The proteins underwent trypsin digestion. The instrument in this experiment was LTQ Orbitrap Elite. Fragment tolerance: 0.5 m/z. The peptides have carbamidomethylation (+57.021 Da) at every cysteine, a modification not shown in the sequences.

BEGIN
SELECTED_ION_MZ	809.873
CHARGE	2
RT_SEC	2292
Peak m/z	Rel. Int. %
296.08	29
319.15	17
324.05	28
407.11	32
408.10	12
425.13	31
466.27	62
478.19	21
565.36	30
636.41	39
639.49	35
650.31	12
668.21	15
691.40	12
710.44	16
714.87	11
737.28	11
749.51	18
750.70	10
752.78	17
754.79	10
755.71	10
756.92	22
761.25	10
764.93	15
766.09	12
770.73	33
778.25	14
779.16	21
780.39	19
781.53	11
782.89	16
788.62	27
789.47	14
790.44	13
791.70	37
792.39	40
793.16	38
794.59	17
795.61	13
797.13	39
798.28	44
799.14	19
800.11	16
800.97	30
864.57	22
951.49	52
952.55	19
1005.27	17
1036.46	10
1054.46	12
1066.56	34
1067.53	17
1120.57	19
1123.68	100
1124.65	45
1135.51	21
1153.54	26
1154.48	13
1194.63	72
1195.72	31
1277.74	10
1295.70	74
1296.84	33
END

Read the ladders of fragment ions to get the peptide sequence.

Since the precursor at m/z 809.873 has charge 2+, its neutral mass is 1617.731 Da.

y series from the C-terminal end, starting value H2O + H+ (19.018):
y? 319.15: +300.13 = a gap, perhaps H + Y, or N + W
y? 466.27: +147.12 = F
y? 565.36: +99.09 = V
y? 636.41: +71.05 = A
y? 749.51: +113.10 = L/I
y? 864.57: +115.06 = D
y? 951.49: +86.92 = S
y? 1066.56: +115.07 = D
y? 1123.68: +57.12 = G
y? 1194.63: +70.95 = A
y? 1295.70: +101.07 = T
Mass difference, last y ion to MH+: 323.04 = a gap, perhaps C(+57.02) + Y, or H + W

b ladder, starting at 1.007 for a proton, read from the N-terminus:
b2 324.05: +323.04 = a gap, perhaps C(+57.02) + Y, or H + W
b3 425.13: +101.08 = T
b? 668.21: +243.08 = a gap, perhaps D + K/Q, or E + N, or G + W, or R + S
b? 1054.46: +386.25 = residues left unassigned
b? 1153.54: +99.08 = V

Result: [323.04 Da]TAGDSDLAVF[300.13 Da], incomplete where a mass is shown. Each L may be isoleucine.

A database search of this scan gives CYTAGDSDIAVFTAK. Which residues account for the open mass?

323.04 = C(cam)Y (calculated 323.094)
300.13 = TAK (calculated 300.180)
Calculated mass 1617.734 Da; observed 1617.731 Da.

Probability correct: 99%
Annotation: 1123.68 y11, 1295.70 y13, 1194.63 y12, 466.27 y4, 951.49 y9, 1124.65 y11 iso1, 636.41 y6, 1066.56 y10, 1296.84 y13 iso1, 407.11 b3-H2O, 425.13 b3, 1195.72 y12 iso1, 800.97 parent-H2O 2+, 565.36 y5, 296.08 a2, 324.05 b2, 1153.54 b11, 864.57 y8, 1135.51 b11-H2O, 478.19 b4-H2O, 952.55 y9 iso1, 749.51 y7, 319.15 y3, 1067.53 y10 iso1, 668.21 b6, 1154.48 b11 iso1, 1054.46 b10, 408.10 b3-H2O iso1, 650.31 b6-H2O, 737.28 b7-H2O, 1036.46 b10-H2O, 750.70 y7 iso1